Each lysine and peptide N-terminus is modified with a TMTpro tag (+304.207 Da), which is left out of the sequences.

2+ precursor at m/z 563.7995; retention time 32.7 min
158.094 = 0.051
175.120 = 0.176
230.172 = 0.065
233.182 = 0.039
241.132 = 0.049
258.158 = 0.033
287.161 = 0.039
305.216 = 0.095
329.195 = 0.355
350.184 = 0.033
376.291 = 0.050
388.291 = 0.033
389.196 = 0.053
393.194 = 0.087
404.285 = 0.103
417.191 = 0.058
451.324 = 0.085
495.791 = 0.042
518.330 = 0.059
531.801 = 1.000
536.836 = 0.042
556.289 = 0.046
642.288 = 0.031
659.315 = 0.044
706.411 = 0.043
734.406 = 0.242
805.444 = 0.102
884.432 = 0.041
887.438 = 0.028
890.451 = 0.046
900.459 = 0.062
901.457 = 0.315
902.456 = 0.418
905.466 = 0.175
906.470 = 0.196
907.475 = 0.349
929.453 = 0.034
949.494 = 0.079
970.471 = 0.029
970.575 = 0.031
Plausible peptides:
  VNTDAM(ox)R (confidence 99%)
Modifications: oxidation on M6
Theoretical neutral mass: 1125.5773 Da
Backbone bonds with an ion: 5 of 6
Neutral mass: 1125.584 Da
Order taken from the database: T3-D4
Annotated peaks: 158.094 y1-17; 175.120 y1; 258.158 y2-64; 305.216 intact tag; 329.195 y3-64; 376.291 a1; 393.194 y3; 404.285 b1; 518.330 b2; 531.801 precursor-64^2; 659.315 y6-64; 706.411 a4; 734.406 b4; 805.444 b5

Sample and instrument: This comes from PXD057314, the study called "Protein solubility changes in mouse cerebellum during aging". This one is from Mus musculus. Conditions of this sample: run type: fraction series; material: cerebellum; fraction: 54. Peptides were generated by digestion with trypsin. Spectra from Orbitrap Exploris 480, fragmentation method HCD.